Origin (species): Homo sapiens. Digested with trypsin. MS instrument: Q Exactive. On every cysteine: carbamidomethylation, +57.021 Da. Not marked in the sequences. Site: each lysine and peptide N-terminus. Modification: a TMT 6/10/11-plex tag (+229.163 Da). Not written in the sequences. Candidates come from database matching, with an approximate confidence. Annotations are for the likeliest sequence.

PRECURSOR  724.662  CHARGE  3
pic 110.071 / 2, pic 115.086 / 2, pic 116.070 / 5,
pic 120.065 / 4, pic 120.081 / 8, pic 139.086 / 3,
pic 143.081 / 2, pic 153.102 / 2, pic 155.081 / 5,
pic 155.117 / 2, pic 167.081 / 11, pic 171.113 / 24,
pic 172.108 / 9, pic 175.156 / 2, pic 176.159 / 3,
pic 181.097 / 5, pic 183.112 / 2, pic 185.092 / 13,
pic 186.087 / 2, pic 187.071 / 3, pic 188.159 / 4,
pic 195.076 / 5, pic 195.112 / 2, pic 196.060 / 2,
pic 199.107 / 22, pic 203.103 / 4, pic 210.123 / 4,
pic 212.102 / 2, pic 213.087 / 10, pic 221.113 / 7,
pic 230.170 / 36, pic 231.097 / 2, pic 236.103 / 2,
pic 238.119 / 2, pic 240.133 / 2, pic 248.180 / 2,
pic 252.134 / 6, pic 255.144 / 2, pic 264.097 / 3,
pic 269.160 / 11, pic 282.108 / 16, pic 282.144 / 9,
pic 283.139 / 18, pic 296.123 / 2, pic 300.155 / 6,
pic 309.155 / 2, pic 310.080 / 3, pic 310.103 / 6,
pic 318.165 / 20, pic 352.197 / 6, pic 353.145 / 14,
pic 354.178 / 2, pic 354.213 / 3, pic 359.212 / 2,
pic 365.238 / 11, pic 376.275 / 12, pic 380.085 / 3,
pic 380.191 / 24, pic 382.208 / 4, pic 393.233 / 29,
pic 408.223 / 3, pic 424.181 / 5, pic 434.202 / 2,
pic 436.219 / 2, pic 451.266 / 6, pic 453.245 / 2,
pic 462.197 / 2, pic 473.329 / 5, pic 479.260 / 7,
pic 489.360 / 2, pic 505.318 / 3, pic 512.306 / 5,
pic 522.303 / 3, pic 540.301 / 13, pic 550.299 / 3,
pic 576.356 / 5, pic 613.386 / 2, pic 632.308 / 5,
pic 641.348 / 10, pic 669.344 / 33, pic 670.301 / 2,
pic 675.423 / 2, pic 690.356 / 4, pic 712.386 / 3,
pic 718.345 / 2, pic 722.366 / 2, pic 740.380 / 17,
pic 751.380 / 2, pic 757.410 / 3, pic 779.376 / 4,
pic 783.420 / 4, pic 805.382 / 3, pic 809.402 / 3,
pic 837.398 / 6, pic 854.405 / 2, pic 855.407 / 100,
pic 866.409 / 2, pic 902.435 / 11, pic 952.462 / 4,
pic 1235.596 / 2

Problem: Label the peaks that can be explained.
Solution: 120.07: y_1 +T; 221.11: y_2 +T; 318.17: y_3 +P; 393.23: b_1 +Y; 540.30: b_2 +F; 669.34: b_3 +E; 740.38: b_4 +A; 855.41: b_5 +D; 952.46: b_6 +P; 203.10: y_2-18; 300.16: y_3-18; 670.30: y_7-98; 722.37: b_4-18; 837.40: b_5-18; 365.24: a_1; 512.31: a_2; 641.35: a_3; 712.39: a_4; 252.13: internal PPG; 283.14: internal PGQ; 310.08: internal AAS(+79.97); 380.09: internal S(+79.97)PD; 380.19: internal PPGQ; 382.21: internal PGQV; 453.25: internal PGQVA; 479.26: internal PPGQV; 550.30: internal PPGQVA; 120.08: imm. F; 230.17: intact tag

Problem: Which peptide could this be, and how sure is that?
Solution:
  YFEADPPGQVAAS(+79.97)PDPTT | 0.99

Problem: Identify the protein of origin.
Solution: 5-hydroxymethyl-dUMP N-hydrolase (DNPH1, O43598), residues 157 to 174.

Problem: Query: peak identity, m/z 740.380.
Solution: The peak at m/z 740.380 comes from b_4, that is, the first 4 residues (YFEA), charge 1+.